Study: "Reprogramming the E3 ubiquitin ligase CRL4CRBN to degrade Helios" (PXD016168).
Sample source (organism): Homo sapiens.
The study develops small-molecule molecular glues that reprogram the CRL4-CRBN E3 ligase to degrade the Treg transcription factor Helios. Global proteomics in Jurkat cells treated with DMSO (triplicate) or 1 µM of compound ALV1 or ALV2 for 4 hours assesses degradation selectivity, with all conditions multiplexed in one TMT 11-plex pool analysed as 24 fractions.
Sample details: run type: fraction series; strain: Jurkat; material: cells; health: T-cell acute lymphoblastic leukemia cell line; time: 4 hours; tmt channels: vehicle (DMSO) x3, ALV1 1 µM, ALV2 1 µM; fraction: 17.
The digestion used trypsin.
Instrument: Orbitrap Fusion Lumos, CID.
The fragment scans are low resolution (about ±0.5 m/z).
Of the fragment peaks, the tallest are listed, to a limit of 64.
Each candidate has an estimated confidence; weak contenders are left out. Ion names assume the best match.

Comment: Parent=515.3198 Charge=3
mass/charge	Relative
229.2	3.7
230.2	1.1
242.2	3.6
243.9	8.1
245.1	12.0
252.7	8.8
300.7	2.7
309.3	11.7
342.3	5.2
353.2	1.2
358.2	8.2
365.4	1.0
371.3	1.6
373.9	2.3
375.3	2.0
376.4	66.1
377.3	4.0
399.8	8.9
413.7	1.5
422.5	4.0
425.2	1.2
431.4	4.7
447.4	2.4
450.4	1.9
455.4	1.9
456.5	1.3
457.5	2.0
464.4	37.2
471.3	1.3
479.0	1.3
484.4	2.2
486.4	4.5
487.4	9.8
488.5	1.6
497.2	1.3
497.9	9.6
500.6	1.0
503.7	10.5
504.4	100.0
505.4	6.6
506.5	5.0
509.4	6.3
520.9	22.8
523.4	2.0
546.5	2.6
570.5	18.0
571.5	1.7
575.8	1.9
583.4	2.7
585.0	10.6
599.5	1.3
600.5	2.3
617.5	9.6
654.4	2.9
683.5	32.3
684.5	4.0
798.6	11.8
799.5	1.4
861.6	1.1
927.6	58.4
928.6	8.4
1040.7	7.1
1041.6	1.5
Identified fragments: 376.4 -> y1, 504.4 -> y2, 252.7 -> y2^2, 617.5 -> y3, 309.3 -> y3^2, 373.9 -> y4^2, 861.6 -> y5, 431.4 -> y5^2, 457.5 -> b2, 570.5 -> b3, 683.5 -> b4, 342.3 -> b4^2, 798.6 -> b5, 399.8 -> b5^2, 927.6 -> b6, 464.4 -> b6^2, 1040.7 -> b7, 520.9 -> b7^2, 585.0 -> b8^2, 486.4 -> y2-18, 487.4 -> y2-17, 600.5 -> y3-17, 422.5 -> y5-18^2, 509.4 -> precursor-18^3, 377.3 -> y1+i, 488.5 -> y2-17+i, 505.4 -> y2+i, 571.5 -> b3+i, 684.5 -> b4+i, 799.5 -> b5+i, 928.6 -> b6+i, 1041.6 -> b7+i
Top hit: (tmt)-NLLLDELQK(tmt)
Confidence: 99%
Competing matches: none close
Explained intensity: 82% | Bonds covered: 7 of 8 | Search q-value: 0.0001 | Taxon: Homo sapiens